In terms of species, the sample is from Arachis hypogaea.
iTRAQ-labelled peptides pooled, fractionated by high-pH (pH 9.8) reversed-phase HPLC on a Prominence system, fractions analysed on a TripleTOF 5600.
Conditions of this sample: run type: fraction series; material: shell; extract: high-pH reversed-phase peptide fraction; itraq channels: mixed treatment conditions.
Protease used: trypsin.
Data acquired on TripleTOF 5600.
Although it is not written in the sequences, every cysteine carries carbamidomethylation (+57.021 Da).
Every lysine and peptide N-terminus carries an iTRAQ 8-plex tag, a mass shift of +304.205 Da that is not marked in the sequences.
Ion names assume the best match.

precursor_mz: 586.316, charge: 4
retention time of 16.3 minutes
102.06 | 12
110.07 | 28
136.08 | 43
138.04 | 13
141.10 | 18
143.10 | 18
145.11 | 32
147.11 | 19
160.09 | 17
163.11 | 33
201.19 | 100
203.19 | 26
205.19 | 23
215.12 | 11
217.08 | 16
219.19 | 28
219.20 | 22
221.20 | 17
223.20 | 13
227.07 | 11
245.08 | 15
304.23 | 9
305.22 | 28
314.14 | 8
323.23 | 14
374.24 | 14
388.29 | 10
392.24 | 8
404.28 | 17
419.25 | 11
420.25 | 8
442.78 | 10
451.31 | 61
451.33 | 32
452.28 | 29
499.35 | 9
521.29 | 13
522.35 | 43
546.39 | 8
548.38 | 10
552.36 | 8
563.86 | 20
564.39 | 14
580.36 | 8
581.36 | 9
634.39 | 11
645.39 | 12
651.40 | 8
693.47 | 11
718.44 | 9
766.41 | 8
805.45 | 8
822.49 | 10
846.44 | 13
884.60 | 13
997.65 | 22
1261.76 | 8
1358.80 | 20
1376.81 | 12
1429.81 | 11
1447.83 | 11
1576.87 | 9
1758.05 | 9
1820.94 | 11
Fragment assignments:
y1+	451.31
imm. Y	136.08
y2+	522.35
b1+	452.28
b3+	997.65
b4++	563.86
b6-H2O+	1358.80
b9++	846.44
b2+	884.60
b6+	1376.81
b5++	645.39
b10+	1820.94
b7+	1447.83
b7-H2O+	1429.81
b8+	1576.87
y4+	766.41
y3+	651.40
Rank 1: FKLEYSAEDEAK (prob. 99%)
Molecular formula: C85[13C]21H168N23[15N]3O32
Calculated mass: 2341.2934 Da
Explained intensity: 31%
Stretches of unproven order: none